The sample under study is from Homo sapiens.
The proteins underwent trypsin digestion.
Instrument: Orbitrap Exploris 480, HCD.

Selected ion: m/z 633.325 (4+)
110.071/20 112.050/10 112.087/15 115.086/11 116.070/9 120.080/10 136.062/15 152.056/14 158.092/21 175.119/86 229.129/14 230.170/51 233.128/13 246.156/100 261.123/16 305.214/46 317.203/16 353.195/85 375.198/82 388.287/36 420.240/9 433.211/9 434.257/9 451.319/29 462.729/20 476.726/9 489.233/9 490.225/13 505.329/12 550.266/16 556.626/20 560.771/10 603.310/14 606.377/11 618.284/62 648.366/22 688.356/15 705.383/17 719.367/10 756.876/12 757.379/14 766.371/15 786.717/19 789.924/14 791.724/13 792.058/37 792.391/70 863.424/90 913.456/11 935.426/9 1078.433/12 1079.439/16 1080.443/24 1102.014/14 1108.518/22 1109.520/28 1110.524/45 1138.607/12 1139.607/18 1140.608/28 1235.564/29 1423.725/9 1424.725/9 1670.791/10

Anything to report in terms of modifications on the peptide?
Yes (a TMTpro tag on the N-terminus, carbamidomethylation on C4 and a TMTpro tag on K9).

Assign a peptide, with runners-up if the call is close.
[+304.2071]-REDC[+57.0215]SPADK[+304.2071]PYIDEAR
Posterior probability: 99%

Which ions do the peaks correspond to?
imm R-NH3 (112.087) | y(1)-NH3 (158.092) | y(1) (175.119) | y(2)-NH3 (229.129) | internal PY-CO (233.128) | y(2) (246.156) | internal PY (261.123) | intact tag (305.214) | b(3)^2 (353.195) | y(3) (375.198) | b(4)^2 (433.211) | b(5)^2 (476.726) | internal PYID (489.233) | y(4) (490.225) | b(9)^3 (556.626) | b(7)^2 (560.771) | y(5) (603.310) | b(8)^2 (618.284) | y(8)^2 (648.366) | b(3)-NH3 (688.356) | b(3) (705.383) | b(13)^3 (719.367) | y(6) (766.371) | y(11)^2 (789.924) | y(7) (863.424) | y(13)^2 (913.456) | b(5)-NH3 (935.426) | b(8) (1235.564)

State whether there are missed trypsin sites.
1 missed: after R1.

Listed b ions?
b3, b4, b5, b7, b8, b9 and b13.

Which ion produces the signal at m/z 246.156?
The annotation at m/z 246.156 is y(2), which stands for the last 2 residues (AR), charge 1+.

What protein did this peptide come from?
Carboxymethylenebutenolidase homolog (CMBL, Q96DG6), residues 219 to 234.